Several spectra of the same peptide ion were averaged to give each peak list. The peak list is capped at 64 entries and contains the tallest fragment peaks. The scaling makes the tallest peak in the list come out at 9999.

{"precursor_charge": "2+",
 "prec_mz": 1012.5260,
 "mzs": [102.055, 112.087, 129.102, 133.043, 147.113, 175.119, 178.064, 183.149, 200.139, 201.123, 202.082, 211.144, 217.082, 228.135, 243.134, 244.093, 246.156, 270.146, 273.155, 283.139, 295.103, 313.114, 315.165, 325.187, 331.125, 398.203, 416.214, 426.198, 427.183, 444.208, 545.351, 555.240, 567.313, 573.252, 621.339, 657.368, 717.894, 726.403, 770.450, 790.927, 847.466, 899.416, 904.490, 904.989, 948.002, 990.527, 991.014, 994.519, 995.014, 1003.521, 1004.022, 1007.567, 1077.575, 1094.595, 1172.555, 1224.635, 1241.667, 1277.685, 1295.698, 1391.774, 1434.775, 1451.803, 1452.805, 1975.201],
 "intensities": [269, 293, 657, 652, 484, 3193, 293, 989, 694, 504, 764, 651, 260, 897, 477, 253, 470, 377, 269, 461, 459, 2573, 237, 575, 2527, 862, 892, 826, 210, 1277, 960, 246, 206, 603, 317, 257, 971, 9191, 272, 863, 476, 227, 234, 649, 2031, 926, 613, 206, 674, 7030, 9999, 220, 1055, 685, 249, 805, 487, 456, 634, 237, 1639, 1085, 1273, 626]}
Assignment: ESNLEPLFSGYIETLRR, 99%
Modified residues: none
Chemical formula: C90H142N24O29
Calculated monoisotopic mass: 2023.0375 Da
Bond coverage: 10 of 16
Source protein: Keratin, type II cuticular Hb5 (KRT85, P78386)
Position in protein: 165-181
Taxon: Homo sapiens
Peak labels: 102.055 [a1] | 112.087 [R-NH3 immonium] | 175.119 [y1] | 183.149 [int(PL-CO)] | 200.139 [int(NL-CO)] | 202.082 [int(SN)] | 211.144 [int(PL)] | 217.082 [b2] | 228.135 [int(NL)] | 243.134 [int(LE)] | 313.114 [b3-H2O] | 315.165 [int(SNL)] | 331.125 [b3] | 416.214 [a4] | 426.198 [b4-H2O] | 427.183 [b4-NH3] | 444.208 [b4] | 545.351 [y4] | 555.240 [b5-H2O] | 573.252 [b5] | 621.339 [y10++] | 657.368 [y5-NH3] | 717.894 [y12-NH3++] | 726.403 [y12++] | 770.450 [y6-NH3] | 790.927 [y13++] | 847.466 [y14++] | 904.490 [y15++] | 948.002 [y16++] | 990.527 [y8-NH3] | 1003.521 [precursor-H2O++] | 1004.022 [precursor-NH3++] | 1007.567 [y8] | 1077.575 [y9-NH3] | 1094.595 [y9] | 1224.635 [y10-NH3] | 1241.667 [y10] | 1434.775 [y12-NH3] | 1451.803 [y12] | 1452.805 [y12 isotope]

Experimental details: The specimen is from Homo sapiens. Note that fragmentation was by HCD.